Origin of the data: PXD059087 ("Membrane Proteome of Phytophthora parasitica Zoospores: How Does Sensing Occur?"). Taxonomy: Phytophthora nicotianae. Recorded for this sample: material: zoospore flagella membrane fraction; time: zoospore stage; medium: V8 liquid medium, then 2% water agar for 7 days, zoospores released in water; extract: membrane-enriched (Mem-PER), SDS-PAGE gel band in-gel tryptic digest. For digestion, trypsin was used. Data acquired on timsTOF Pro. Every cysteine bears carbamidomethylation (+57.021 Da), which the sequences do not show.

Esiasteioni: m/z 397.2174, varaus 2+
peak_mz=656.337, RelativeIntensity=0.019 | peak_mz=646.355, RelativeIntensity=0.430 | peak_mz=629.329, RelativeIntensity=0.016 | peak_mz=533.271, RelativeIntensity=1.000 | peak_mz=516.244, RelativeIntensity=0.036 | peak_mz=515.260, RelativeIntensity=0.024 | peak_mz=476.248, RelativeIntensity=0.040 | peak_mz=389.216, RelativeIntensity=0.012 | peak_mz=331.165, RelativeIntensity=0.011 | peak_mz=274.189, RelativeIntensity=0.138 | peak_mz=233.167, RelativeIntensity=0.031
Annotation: y2+ +VR (274.189), y3+ +D (389.216), y4+ +S (476.248), y5+ +G (533.271), y6+ +L (646.355), y5-H2O+ (515.260), y5-NH3+ (516.244), y6-NH3+ (629.329), a2+ (233.167)
Likeliest peptide: FLGSDVR (0.99)
PTMs: none
Chemical formula: C35H56N10O11
Calculated monoisotopic mass: 792.4130 Da
Mass error: +9.1 ppm
Intensity explained: 98%
Precursor neutral mass: 792.420 Da